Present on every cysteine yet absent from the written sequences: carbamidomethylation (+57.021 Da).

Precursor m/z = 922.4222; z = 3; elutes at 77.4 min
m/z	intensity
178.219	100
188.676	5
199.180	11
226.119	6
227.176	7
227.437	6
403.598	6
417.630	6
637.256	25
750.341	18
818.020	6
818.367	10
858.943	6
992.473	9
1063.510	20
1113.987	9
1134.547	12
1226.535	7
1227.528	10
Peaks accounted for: 637.26 is y5, 750.34 is y6, 992.47 is y7, 1063.51 is y8, 1134.55 is y9, 1113.99 is y19++, 1226.54 is y21++, 818.02 is y21+++, 227.18 is b2, 199.18 is a2, 226.12 is internal-PQ
Top hit: LLSPQMSGEEEDSDLAAK(+114.04)LGMCNR (confidence 90%)
Molecular formula: C111H185N33O43S3 | Theoretical neutral mass: 2764.2466 Da | Share of listed intensity explained: 47% | Bonds covered: 8 of 23 | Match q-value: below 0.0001 | From protein: Huntingtin (HTT, P42858) | Position in protein: 1868-1891 | Precursor neutral mass: 2764.245 Da

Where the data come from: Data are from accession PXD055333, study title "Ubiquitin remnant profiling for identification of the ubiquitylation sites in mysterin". Sample organism: Homo sapiens. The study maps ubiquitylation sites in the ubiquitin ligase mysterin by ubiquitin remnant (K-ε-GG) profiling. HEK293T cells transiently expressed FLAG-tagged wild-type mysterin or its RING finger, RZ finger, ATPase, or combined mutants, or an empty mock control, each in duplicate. Sample conditions: strain: HEK293T; material: cells; genotype: mysterin ATPase mutant (K2426A/K2775A) overexpression; extract: K-ε-GG ubiquitin remnant peptide enrichment. Protein cleavage by trypsin. The measurements used Orbitrap Fusion Lumos as the mass spectrometer and HCD for fragmentation.